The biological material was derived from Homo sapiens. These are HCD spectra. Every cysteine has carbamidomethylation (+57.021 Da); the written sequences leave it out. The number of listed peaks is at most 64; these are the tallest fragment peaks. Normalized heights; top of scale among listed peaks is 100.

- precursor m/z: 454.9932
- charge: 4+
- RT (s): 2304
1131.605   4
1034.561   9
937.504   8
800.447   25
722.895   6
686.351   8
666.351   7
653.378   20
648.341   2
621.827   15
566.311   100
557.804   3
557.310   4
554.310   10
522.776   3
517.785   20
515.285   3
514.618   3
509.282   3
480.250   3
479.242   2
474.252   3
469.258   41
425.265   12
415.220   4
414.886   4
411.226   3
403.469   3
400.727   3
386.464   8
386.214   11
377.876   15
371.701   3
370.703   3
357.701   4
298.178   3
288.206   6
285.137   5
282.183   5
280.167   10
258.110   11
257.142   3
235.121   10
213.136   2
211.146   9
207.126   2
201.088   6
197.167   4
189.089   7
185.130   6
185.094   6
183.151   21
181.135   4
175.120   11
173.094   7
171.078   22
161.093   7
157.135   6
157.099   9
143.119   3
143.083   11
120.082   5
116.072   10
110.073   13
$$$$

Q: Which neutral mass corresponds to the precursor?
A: 1815.944 Da, found by subtracting 1.00728 from the m/z and multiplying the difference by 4.

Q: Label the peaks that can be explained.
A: 175.120 (y1), 288.206 (y2), 425.265 (y3), 213.136 (y3²⁺), 554.310 (y4), 653.378 (y5), 800.447 (y6), 400.727 (y6²⁺), 937.504 (y7), 469.258 (y7²⁺), 1034.561 (y8), 517.785 (y8²⁺), 1131.605 (y9), 566.311 (y9²⁺), 377.876 (y9³⁺), 666.351 (y11²⁺), 722.895 (y12²⁺), 514.618 (y13³⁺), 386.214 (y13⁴⁺), 189.089 (b2), 557.310 (y9-H2O²⁺), 557.804 (y9-NH3²⁺), 621.827 (y10-H2O²⁺), 171.078 (b2-H2O), 258.110 (b3-H2O), 161.093 (a2), 157.099 (internal-SP-CO), 157.135 (internal-LA-CO), 173.094 (internal-AE-CO), 183.151 (internal-PL-CO), 185.094 (internal-SP), 185.130 (internal-LA), 201.088 (internal-AE), 207.126 (internal-PH-CO), 211.146 (internal-PL), 235.121 (internal-PH), 257.142 (internal-HF-CO), 280.167 (internal-SPL-H2O), 282.183 (internal-PLA), 285.137 (internal-HF), 298.178 (internal-SPL), 411.226 (internal-PLAE), 479.242 (internal-PPHF), 110.073 (Imm-H), 120.082 (Imm-F), 386.464 (y13⁴⁺ M+1)

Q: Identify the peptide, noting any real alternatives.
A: {"STSPLAEPPHFVEHIR": "99%"}